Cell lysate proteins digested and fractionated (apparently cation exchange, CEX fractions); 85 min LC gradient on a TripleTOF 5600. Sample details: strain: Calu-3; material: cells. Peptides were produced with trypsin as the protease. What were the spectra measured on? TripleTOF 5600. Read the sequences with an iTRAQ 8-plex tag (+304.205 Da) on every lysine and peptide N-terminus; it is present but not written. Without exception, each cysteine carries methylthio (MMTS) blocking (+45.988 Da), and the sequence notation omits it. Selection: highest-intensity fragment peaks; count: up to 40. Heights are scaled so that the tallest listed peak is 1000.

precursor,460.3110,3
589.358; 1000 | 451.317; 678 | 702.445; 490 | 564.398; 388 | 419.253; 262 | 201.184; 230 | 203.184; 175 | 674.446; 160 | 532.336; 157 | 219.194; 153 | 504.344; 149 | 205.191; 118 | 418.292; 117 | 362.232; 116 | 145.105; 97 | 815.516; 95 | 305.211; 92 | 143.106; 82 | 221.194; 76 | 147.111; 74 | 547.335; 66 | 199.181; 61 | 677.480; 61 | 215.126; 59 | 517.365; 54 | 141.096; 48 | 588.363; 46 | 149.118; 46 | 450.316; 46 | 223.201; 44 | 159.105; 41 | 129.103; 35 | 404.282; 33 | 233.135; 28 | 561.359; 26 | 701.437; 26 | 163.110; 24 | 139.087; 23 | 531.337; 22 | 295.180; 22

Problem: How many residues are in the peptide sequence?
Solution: 8 residues in total.

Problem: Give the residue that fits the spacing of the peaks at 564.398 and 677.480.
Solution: Delta = 113.082; match: leucine or isoleucine (L/I) (residue mass 113.084).

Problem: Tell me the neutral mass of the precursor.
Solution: The calculation (m/z − 1.00728) × 3 returns 1377.911 Da.

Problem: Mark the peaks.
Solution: y1 451.32, y2 564.40, y3 677.48, b1 362.23, b2 419.25, b3 532.34, b4 589.36, b5 702.45, a3 504.34, a4 561.36, a5 674.45, whole tag 305.21

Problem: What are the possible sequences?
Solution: GGLGLILK, high

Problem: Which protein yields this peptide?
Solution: 26S proteasome non-ATPase regulatory subunit 10 (PSMD10, O75832), residues 214 to 221.

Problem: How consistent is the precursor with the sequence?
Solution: The theoretical value, m/z 460.3129, yields a relative error of -4.1 ppm.

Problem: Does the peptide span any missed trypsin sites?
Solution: No.

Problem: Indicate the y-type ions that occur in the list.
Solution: y1, y2 and y3.